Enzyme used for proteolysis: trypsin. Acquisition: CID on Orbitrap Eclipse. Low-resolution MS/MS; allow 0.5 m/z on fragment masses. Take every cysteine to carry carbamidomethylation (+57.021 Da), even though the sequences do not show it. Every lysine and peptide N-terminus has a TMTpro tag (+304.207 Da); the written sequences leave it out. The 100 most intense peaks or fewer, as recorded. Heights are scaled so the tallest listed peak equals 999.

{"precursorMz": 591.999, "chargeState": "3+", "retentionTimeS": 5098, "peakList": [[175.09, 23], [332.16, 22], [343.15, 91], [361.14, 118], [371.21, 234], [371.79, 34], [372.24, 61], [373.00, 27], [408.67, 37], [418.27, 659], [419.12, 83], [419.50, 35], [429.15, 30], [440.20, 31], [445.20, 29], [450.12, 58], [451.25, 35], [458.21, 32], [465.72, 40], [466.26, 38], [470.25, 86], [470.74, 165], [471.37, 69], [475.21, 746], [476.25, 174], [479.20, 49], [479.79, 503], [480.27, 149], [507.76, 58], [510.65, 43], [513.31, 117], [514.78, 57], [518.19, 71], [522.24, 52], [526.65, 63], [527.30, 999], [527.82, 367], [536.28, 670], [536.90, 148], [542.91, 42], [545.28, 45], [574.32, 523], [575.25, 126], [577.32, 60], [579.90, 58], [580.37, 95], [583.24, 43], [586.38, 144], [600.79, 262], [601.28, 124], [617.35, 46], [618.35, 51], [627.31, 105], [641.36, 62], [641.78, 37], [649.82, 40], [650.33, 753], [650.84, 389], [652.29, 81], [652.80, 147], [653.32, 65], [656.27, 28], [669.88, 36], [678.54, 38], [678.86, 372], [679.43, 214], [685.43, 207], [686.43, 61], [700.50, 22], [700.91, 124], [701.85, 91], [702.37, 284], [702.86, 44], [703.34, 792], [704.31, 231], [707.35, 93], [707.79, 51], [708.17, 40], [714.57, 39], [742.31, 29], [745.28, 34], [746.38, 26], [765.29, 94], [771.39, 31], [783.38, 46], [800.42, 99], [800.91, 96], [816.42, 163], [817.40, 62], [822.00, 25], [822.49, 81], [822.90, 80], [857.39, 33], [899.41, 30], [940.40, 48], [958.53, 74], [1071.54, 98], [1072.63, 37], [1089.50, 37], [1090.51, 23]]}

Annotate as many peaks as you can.
175.09 (y1), 361.14 (y2), 408.67 (y7(2+)), 418.27 (b1 or y3), 458.21 (y4-NH3), 470.74 (b7-H2O(2+)), 475.21 (y4), 476.25 (y4 M+1), 479.79 (b7(2+)), 527.30 (b8-H2O(2+)), 536.28 (b8(2+)), 545.28 (y10(2+)), 574.32 (y5), 575.25 (y5 M+1), 586.38 (b3), 600.79 (b9(2+)), 650.33 (b10(2+)), 678.86 (y13(2+) or b11(2+)), 685.43 (b4), 686.43 (b4 M+1), 703.34 (y6), 704.31 (y6 M+1), 707.35 (b12(2+)), 800.42 (b13(2+)), 816.42 (y7), 817.40 (y7 M+1), 958.53 (b7), 1071.54 (b8 or y10-H2O), 1089.50 (y10), 1090.51 (y10 M+1)

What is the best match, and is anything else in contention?
IPAVGDTIEVGGWR (very strong)

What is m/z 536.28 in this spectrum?
The ion at m/z 536.28 is b8(2+), corresponding to the first 8 residues (IPAVGDTI), charge 2+.

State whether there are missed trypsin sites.
No missed cleavages.

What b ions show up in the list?
b3, b4, b7, b8, b9, b10, b12 and b13.

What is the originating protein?
Membrane protein (KY5_0393, A0A291Q105), residues 401 to 414.